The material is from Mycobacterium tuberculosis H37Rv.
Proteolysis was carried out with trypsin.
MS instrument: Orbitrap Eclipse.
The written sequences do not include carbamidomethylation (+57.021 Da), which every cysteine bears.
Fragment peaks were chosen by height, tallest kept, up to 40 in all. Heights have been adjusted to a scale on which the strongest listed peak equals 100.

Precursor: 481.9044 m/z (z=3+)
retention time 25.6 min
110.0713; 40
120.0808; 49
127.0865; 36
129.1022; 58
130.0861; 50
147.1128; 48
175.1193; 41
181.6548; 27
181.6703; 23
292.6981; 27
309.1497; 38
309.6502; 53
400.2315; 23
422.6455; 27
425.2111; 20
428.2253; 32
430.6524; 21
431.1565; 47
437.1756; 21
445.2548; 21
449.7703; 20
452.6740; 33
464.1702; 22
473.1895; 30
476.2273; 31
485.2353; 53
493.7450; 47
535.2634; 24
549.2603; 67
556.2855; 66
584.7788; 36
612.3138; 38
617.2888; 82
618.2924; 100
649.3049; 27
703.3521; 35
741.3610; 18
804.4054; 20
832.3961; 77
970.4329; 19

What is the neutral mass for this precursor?
That works out to 1442.691 Da: (m/z − 1.00728) × 3.

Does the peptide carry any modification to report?
No, nothing to report.

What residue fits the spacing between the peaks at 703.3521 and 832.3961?
Gap 129.0440: glutamate (E), residue mass 129.0426.

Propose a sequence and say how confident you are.
#1 ARAEQFEHQAEK | high, 99%

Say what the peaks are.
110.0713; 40 imm H
120.0808; 49 imm F
127.0865; 36 unknown
129.1022; 58 y1-H2O
130.0861; 50 y1-NH3
147.1128; 48 y1
175.1193; 41 unknown
181.6548; 27 unknown
181.6703; 23 unknown
292.6981; 27 unknown
309.1497; 38 unknown
309.6502; 53 unknown
400.2315; 23 a4
422.6455; 27 unknown
425.2111; 20 unknown
428.2253; 32 b4
430.6524; 21 unknown
431.1565; 47 unknown
437.1756; 21 unknown
445.2548; 21 unknown
449.7703; 20 unknown
452.6740; 33 unknown
464.1702; 22 unknown
473.1895; 30 unknown
476.2273; 31 precursor-NH3 3+
485.2353; 53 b8 2+
493.7450; 47 unknown
535.2634; 24 unknown
549.2603; 67 b9 2+
556.2855; 66 b5
584.7788; 36 b10 2+
612.3138; 38 y5
617.2888; 82 unknown
618.2924; 100 unknown
649.3049; 27 b11 2+
703.3521; 35 b6
741.3610; 18 y6
804.4054; 20 a7
832.3961; 77 b7
970.4329; 19 unknown